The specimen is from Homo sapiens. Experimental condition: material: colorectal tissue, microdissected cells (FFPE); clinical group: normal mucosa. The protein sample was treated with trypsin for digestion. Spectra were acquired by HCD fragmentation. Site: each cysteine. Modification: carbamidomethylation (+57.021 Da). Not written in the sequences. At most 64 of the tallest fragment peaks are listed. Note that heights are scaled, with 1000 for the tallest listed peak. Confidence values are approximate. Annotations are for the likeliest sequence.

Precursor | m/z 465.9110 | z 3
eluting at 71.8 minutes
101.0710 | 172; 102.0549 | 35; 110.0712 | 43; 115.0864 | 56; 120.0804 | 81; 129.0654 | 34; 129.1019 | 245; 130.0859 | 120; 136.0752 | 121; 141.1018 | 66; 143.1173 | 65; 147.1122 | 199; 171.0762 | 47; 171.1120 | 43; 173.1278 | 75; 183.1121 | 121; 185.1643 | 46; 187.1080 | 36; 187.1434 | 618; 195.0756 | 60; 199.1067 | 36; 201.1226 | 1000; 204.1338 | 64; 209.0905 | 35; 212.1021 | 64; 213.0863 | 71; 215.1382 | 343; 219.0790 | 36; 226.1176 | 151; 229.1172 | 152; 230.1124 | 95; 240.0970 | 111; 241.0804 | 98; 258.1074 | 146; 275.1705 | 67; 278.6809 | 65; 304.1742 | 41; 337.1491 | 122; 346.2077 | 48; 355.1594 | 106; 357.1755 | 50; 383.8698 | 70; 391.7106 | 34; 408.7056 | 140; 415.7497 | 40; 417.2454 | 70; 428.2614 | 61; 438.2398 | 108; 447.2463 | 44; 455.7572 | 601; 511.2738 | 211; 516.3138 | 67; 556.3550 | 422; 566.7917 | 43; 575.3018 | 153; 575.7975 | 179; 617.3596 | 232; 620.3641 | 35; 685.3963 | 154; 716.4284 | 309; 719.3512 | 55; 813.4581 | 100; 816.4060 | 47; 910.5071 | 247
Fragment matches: 201.12: a2 | 455.76: y8^2+ | 556.36: y5 | 910.51: y8 | 129.10: y1-H2O | 511.27: y9-H2O^2+ | 147.11: y1 | 575.80: y10-NH3^2+ | 101.07: imm Q | 685.40: y6 | 575.30: y10-H2O^2+ | 229.12: b2 | 226.12: int(PQ) | 258.11: int(QE) | 337.15: int(QEP-H2O) | 130.09: y1-NH3 | 240.10: int(QE-H2O) | 355.16: int(QEP) | 813.46: y7 | 230.11: int(QE-CO) | 278.68: y5^2+ | 204.13: y2 | 357.18: b3 | 447.25: y8-NH3^2+ | 187.11: y2-NH3 | 102.05: imm E
Sequence: DLQEPQEPRVGK (99%)
Elemental formula: C59H98N18O21; Theoretical neutral mass: 1394.7154 Da; Error: -3.0 ppm; From protein: Guanylin (GUCA2A, Q02747); Residues: 41-52; Taxon: Homo sapiens; Residues whose order the peaks leave open: D1-L2, P8-V10